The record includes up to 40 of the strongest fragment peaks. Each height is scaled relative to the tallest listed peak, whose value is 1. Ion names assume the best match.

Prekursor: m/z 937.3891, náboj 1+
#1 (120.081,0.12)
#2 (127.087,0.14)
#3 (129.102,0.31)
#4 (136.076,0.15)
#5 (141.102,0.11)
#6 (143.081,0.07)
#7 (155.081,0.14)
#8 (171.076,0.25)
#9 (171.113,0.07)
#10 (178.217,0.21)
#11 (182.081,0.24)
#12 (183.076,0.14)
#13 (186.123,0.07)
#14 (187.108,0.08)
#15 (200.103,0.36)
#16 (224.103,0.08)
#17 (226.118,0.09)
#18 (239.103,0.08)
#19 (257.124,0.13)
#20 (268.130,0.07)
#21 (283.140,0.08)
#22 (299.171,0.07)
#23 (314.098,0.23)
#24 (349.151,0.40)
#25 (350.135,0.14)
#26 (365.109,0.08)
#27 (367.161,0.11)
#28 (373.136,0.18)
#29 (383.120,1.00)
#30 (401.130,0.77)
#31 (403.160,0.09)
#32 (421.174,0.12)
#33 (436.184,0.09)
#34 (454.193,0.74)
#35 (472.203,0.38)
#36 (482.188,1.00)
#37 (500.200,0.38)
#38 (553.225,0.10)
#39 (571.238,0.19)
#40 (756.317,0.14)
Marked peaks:
482.188: b5-18
383.120: b4-18
401.130: b4
349.151: y3-18
500.200: b5
472.203: a5
200.103: internal AQ
171.076: a2
182.081: y1
314.098: b3
571.238: b6
373.136: a4
136.076: Imm-Y
756.317: b8
257.124: internal AQG
421.174: y4-17
367.161: y3
553.225: b6-18
239.103: y2
187.108: internal SV
171.113: internal VA
299.171: internal VAQ
Peptide call: [Gln->pyro-Glu]-QSDSVAQGY (99%)
Modified residues: cyclisation to pyroglutamate on the N-terminus; Chemical formula: C39H56N10O17; Calculated monoisotopic mass: 936.3825 Da; Error: -0.7 ppm; Matched intensity: 70%; Bonds covered: 6 of 8; Source protein: Isocitrate dehydrogenase [NADP] cytoplasmic (IDH1, O75874); Species: Homo sapiens; Neutral mass: 936.382 Da

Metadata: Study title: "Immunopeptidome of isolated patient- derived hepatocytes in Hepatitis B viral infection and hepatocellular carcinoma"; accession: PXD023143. Taxonomy: Homo sapiens. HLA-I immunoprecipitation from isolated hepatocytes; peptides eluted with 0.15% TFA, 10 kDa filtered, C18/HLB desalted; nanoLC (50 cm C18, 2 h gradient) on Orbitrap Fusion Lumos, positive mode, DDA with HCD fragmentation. These are peptides measured without any protease digest. Setup: Orbitrap Fusion Lumos, HCD.